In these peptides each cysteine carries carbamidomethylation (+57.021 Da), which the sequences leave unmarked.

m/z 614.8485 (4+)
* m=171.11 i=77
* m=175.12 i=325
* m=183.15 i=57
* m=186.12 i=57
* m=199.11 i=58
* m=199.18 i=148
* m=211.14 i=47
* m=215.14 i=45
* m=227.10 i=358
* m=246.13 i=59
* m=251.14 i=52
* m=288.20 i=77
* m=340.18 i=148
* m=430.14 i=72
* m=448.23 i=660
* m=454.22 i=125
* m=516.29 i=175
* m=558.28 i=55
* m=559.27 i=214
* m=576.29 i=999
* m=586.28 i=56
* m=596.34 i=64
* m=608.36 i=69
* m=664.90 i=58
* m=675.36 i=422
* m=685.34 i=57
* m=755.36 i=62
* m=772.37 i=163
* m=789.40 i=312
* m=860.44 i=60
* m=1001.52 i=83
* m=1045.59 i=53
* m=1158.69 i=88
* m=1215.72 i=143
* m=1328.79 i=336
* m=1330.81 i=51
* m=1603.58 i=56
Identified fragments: y1 = 175.12, y2 = 288.20, y3 = 448.23, y4 = 576.29, y5 = 675.36, y6 = 789.40, b2 = 171.11, b11^2 = 608.36, b12 = 1328.79, b12^2 = 664.90, y4-H2O = 558.28, y4-NH3 = 559.27, y6-NH3 = 772.37, internal LP-CO = 183.15, internal PE-CO = 199.11, internal LP = 211.14, internal PE = 227.10, internal IPE = 340.18
What it could be:
  GLPLKEVLEHVIPELNVQCLR - 0.90
PTMs: only the fixed ones
Molecular formula: C110H186N30O31S
Monoisotopic mass: 2455.3621 Da
Error: +1.1 ppm
Intensity explained: 75%
Bond coverage: 9 of 20
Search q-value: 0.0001
Source protein: Signal-induced proliferation-associated 1-like protein 1 (Sipa1l1, Q8C0T5)
Residues whose order the peaks leave open: G1-L2, P3-V11, P13-L15

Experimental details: organism=Mus musculus. Conditions of this sample: material: whole brain lysate immunoprecipitate; treatment: anti-Gαo IP, GTPγS; dose: 100 µM nucleotide; extract: gel plug in-gel tryptic digest. Peptides were produced with trypsin as the protease. Note that the instrument was Q Exactive Plus.